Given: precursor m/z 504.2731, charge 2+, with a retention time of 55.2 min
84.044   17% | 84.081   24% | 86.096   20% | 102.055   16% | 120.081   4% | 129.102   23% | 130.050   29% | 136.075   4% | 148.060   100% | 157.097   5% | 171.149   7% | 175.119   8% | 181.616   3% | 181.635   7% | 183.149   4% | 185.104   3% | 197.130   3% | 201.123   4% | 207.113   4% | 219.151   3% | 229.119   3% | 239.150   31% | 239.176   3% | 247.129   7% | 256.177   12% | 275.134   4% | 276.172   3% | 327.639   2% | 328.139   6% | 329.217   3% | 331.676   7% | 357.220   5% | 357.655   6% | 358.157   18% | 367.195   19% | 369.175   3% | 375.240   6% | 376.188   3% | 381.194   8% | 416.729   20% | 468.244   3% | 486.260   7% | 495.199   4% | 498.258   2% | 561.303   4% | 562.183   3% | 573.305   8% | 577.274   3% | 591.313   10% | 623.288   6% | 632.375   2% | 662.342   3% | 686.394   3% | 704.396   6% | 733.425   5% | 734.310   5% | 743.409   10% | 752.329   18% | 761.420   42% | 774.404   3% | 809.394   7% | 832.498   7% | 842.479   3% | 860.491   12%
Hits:
  KFVESLGVE: 0.99
Modifications: none; Formula: C46H74N10O15; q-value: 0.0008; Termini: one end was not made by the enzyme
Marked peaks:
84.044 imm E-18
84.081 imm K-17
86.096 imm L/I
102.055 imm E
120.081 imm F
129.102 GV-28 internal
130.050 y1-18
148.060 y1
157.097 GV internal
201.123 SL internal
229.119 y2-18
247.129 y2
276.172 b2
375.240 b3
376.188 FVE internal
486.260 y5-18
573.305 b5-18
591.313 b5
686.394 b6-18
704.396 b6
733.425 a7
743.409 b7-18
761.420 b7
832.498 a8
842.479 b8-18
860.491 b8

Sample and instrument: Material from Arabidopsis thaliana was analysed. Conditions of this sample: genotype: DCS3 overexpression (HA tag); treatment: immunoprecipitation bait DCS3 (HA tag). The protein sample was treated with trypsin for digestion. Fragmentation was carried out by HCD, with Orbitrap Fusion as the instrument.